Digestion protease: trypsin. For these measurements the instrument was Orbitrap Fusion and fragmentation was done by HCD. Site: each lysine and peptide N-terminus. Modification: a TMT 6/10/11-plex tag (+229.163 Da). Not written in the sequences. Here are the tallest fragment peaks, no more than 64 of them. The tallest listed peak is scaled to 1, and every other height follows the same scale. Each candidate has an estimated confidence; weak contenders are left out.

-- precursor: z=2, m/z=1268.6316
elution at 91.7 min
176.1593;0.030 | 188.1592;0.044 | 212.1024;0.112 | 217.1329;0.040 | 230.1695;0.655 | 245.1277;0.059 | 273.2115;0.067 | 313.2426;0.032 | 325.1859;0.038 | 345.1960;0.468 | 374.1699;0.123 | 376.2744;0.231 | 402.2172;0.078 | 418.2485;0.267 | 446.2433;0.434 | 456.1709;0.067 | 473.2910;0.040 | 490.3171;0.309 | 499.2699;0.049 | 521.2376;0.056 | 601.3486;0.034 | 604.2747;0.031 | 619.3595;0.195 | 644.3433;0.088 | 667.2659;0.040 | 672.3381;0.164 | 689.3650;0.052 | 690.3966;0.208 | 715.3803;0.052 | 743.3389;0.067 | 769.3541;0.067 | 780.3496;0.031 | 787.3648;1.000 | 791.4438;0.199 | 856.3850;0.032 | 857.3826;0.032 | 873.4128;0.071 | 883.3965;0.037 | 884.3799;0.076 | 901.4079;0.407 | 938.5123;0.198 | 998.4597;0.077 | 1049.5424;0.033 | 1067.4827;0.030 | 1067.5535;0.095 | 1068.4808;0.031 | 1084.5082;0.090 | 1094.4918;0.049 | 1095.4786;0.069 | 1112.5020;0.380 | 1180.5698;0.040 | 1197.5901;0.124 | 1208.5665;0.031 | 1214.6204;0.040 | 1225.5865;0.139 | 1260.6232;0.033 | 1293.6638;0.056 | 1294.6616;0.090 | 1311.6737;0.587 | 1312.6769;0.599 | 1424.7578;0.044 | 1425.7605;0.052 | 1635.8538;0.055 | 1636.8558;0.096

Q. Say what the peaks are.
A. 376.2744: y1; 490.3171: y2; 619.3595: y3; 690.3966: y4; 791.4438: y5; 938.5123: y6; 1067.5535: y7; 1214.6204: y8; 1311.6737: y9; 1424.7578: y10; 1635.8538: y12; 345.1960: b1; 446.2433: b2; 672.3381: b4; 787.3648: b5; 901.4079: b6; 998.4597: b7; 1112.5020: b8; 1225.5865: b9; 473.2910: y2-NH3; 601.3486: y3-H2O; 1049.5424: y7-H2O; 1197.5901: y8-NH3; 1293.6638: y9-H2O; 769.3541: b5-H2O; 883.3965: b6-H2O; 884.3799: b6-NH3; 1094.4918: b8-H2O; 1095.4786: b8-NH3; 1208.5665: b9-NH3; 418.2485: a2; 644.3433: a4; 873.4128: a6; 1084.5082: a8; 212.1024: NP internal; 217.1329: PF-CO internal; 245.1277: PF internal; 325.1859: PNI internal; 374.1699: PFE internal; 456.1709: PEDN internal; 521.2376: PFEF internal; 667.2659: PEDNPN internal; 230.1695: intact tag; 1312.6769: y9 13C; 1425.7605: y10 13C; 1636.8558: y12 13C

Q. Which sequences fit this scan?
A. DTPEDNPNIPFEFTAENK (prob. 99%)

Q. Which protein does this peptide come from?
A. GH08937p (ND-24, Q7JYN2), residues 63 to 80.

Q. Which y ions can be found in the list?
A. y1, y2, y3, y4, y5, y6, y7, y8, y9, y10 and y12.